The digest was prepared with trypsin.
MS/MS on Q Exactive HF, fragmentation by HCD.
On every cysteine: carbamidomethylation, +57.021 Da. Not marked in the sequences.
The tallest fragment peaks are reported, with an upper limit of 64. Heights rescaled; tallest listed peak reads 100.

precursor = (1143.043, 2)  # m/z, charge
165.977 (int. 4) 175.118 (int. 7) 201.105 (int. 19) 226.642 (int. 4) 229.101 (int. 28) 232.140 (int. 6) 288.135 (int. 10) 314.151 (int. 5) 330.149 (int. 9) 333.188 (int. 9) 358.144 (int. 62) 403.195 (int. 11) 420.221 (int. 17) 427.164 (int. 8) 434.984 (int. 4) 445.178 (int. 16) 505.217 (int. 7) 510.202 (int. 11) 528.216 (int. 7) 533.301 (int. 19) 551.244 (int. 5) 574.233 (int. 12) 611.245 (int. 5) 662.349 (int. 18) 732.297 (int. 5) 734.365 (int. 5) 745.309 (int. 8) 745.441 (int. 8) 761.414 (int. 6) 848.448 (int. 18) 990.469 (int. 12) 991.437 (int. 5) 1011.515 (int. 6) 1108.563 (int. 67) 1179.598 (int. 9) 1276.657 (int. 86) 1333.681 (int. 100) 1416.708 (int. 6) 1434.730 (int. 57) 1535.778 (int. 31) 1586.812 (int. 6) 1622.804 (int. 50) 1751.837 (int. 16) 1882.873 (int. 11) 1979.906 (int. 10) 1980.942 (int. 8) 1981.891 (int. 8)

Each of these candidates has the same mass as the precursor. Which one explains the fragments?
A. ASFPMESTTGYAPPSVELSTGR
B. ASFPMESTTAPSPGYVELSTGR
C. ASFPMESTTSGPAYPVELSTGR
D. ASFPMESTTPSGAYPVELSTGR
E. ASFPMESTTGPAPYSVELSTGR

E = ASFPMESTTGPAPYSVELSTGR.

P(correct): 0.99
Identified fragments:
m/z 175.118: y1
m/z 232.140: y2
m/z 333.188: y3
m/z 420.221: y4
m/z 533.301: y5
m/z 662.349: y6
m/z 761.414: y7
m/z 848.448: y8
m/z 1011.515: y9
m/z 1108.563: y10
m/z 1179.598: y11
m/z 1276.657: y12
m/z 1333.681: y13
m/z 1434.730: y14
m/z 1535.778: y15
m/z 1622.804: y16
m/z 1751.837: y17
m/z 1882.873: y18
m/z 1979.906: y19
m/z 990.469: y19 2+
m/z 403.195: b4
m/z 1416.708: y14-H2O
m/z 288.135: b3-H2O
m/z 732.297: b7-H2O
m/z 991.437: b10-H2O
m/z 201.105: int. PM-CO
m/z 229.101: int. PM
m/z 358.144: int. PME
m/z 445.178: int. PMES